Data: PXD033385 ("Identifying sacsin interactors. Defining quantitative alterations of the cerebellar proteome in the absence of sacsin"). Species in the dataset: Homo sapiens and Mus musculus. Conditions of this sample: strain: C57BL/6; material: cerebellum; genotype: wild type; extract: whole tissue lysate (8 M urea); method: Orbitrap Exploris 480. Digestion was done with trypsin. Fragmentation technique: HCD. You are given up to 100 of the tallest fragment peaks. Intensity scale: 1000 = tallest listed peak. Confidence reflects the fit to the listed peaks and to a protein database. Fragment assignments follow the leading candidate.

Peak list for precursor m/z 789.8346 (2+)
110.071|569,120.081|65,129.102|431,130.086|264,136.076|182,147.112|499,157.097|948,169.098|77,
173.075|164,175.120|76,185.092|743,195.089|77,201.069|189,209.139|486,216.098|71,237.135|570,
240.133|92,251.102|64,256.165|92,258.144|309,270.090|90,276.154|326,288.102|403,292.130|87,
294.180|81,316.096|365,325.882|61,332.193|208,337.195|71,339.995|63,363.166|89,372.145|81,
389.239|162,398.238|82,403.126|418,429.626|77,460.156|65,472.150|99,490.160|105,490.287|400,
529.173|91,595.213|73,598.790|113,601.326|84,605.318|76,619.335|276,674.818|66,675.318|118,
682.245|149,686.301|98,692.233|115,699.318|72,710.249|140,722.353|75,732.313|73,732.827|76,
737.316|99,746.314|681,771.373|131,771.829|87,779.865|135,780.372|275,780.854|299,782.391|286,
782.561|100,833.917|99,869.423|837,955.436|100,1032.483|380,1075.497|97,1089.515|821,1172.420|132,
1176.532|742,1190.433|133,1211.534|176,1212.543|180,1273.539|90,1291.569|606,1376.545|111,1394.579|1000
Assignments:
147.112  y1+ +K
276.154  y2+ +E
389.239  y3+ +I
490.287  y4+ +T
619.335  y5+ +E
782.391  y6+ +Y
869.423  y7+ +S
1032.483  y8+ +Y
1089.515  y9+ +G
1176.532  y10+ +S
1291.569  y11+ +D
1394.579  y12+ +C
746.314  y13++ +P
185.092  b2+ +SP
288.102  b3+ +C
403.126  b4+ +D
490.160  b5+ +S
710.249  b7+ +GY
1190.433  b11+
129.102  y1-H2O+
130.086  y1-NH3+
258.144  y2-H2O+
601.326  y5-H2O+
1273.539  y11-H2O+
1376.545  y12-H2O+
737.316  y13-H2O++
270.090  b3-H2O+
472.150  b5-H2O+
529.173  b6-H2O+
692.233  b7-H2O+
1172.420  b11-H2O+
157.097  a2+
682.245  a7+
173.075  PC-CO internal
201.069  PC internal
251.102  YS internal
316.096  PCD internal
136.076  immonium Y
Peptide: SPCDSGYSYETIEK
Assignment confidence: 99%
Not ruled out: nothing close
Mods: none; Chemical formula: C67H99N15O27S; Theoretical neutral mass: 1577.6556 Da; Protein's organism: Mus musculus; Order not fixed by the main ion series: none